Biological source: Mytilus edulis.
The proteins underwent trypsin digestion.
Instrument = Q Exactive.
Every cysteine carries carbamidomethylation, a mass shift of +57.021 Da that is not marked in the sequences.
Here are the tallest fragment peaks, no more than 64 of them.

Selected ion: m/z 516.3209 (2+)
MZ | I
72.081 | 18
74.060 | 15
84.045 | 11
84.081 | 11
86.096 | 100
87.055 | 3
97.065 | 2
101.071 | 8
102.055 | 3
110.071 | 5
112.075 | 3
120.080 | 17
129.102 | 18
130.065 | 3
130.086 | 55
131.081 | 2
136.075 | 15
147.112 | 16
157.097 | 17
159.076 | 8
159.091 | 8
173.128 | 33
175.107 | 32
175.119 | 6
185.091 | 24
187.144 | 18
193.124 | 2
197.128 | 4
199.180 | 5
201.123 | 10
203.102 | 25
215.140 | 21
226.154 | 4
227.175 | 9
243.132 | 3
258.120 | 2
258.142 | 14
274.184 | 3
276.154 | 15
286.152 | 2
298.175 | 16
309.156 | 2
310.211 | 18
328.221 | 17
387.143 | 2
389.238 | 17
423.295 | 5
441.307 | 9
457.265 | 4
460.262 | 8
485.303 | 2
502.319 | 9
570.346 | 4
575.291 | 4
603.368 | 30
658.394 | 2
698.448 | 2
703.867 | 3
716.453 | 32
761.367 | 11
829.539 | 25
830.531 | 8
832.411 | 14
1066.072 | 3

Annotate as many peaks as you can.
y1 +K = 147.112, y2 +E = 276.154, y3 +L = 389.238, y4 +L = 502.319, y5 +T = 603.368, y6 +L = 716.453, y7 +L = 829.539, b2 +TT = 203.102, y1-H2O = 129.102, y1-NH3 = 130.086, y2-H2O = 258.142, y6-H2O = 698.448, b2-H2O = 185.091, b3-H2O = 298.175, a1 = 74.060, a2 = 175.107, TL-CO internal = 187.144, TL-H2O internal = 197.128, LL-CO internal = 199.180, TL internal = 215.140, LL internal = 227.175, LE internal = 243.132, TLL-H2O internal = 310.211, TLL internal = 328.221, LLTL internal = 441.307, TLLE internal = 457.265, E-H2O immonium = 84.045, K-NH3 immonium = 84.081, L/I immonium = 86.096, E immonium = 102.055

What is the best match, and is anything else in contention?
TTLLTLLEK
Posterior probability: 99%
Other candidates: n/a

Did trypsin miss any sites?
No site was missed.

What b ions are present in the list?
b2.

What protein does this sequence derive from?
Dynactin subunit 1 (MEDL_2336, A0A8S3PUC1), residues 1249 to 1257 (not unique: other genes encoding it, 1).